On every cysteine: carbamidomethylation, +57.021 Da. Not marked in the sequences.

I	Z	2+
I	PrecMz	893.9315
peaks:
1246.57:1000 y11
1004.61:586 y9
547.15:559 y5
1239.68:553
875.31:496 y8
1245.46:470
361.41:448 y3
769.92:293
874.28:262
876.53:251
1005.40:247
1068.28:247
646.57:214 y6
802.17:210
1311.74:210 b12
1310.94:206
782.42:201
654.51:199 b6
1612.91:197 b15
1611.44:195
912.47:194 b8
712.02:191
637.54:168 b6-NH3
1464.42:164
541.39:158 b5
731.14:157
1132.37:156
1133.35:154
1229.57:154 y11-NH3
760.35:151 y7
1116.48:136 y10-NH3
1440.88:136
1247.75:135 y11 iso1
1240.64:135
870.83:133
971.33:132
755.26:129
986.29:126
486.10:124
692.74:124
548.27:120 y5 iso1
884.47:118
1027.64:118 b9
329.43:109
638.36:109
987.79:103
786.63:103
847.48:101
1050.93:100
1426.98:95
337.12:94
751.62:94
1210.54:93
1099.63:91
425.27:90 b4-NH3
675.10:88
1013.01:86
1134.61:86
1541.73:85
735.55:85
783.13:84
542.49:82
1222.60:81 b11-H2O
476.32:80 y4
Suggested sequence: LVDNVLQ(deam)EDNVADGER [0.90]; else LVDN(deam)VLQEDNVADGER [0.05]
Same sequence; the site is what is uncertain.
PTMs: deamidation on Q7; Formula: C73H119N21O31; Calculated monoisotopic mass: 1785.8381 Da; Precursor error: +5.8 ppm; Explained intensity: 45%; Bonds covered: 10 of 15; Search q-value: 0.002; Observed mass: 1785.848 Da

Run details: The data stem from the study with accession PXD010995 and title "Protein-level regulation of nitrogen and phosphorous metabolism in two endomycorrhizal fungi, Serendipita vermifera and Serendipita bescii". In terms of species, the sample is from Serendipita vermifera MAFF 305830. Sample details: method: 2D LC-MS/MS, LTQ Orbitrap. Protein cleavage by trypsin. Fragments were measured at unit resolution, so match them within 0.5 m/z.